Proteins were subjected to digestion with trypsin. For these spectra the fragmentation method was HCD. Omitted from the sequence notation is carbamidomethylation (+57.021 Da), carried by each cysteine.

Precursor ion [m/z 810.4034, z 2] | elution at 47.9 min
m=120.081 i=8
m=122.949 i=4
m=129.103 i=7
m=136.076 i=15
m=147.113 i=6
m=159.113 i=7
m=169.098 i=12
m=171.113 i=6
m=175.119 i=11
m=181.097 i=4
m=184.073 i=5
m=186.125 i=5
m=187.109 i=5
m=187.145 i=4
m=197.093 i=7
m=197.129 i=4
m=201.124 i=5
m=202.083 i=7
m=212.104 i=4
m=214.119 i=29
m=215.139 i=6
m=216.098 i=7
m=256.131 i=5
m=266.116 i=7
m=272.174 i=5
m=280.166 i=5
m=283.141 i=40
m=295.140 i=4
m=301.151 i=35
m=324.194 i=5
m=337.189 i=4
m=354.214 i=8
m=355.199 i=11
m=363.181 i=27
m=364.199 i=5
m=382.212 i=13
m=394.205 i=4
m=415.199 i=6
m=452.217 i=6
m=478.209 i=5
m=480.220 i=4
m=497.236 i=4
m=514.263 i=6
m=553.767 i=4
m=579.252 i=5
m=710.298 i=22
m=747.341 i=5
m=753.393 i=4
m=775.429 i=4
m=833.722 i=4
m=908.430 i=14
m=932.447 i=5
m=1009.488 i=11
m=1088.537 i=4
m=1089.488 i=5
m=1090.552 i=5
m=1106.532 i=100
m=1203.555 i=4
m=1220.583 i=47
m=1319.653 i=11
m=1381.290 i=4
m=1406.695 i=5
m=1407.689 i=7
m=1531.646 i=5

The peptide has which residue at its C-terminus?
Arginine, symbol R.

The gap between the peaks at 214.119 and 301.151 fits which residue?
The gap amounts to 87.032; the matching residue is serine (S) at residue mass 87.032.

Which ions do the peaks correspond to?
175.119	y(1)
363.181	y(3)
478.209	y(4)
579.252	y(5)
710.298	y(6)
908.430	y(8)
1009.488	y(9)
1106.532	y(10)
553.767	y(10)^2+
1220.583	y(11)
1319.653	y(12)
1406.695	y(13)
214.119	b(2)
301.151	b(3)
514.263	b(5)
1088.537	y(10)-H2O
1089.488	y(10)-NH3
1203.555	y(11)-NH3
197.093	b(2)-NH3
283.141	b(3)-H2O
382.212	b(4)-H2O
497.236	b(5)-NH3
186.125	a(2)
159.113	SV-CO internal
169.098	SV-H2O internal
184.073	NS-H2O internal
187.109	SV internal
201.124	TV internal
202.083	NS internal
212.104	NP internal
1407.689	y(13) 13C

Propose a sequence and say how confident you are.
* VNSVNPTVVMTDMGR (prob. 99%)

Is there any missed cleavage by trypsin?
Missed sites: 0.

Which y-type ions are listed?
y1, y3, y4, y5, y6, y8, y9, y10, y11, y12 and y13.

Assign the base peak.
The m/z 1106.532 peak is y(10), meaning the last 10 residues (PTVVMTDMGR), charge 1+.

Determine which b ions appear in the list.
b2, b3 and b5.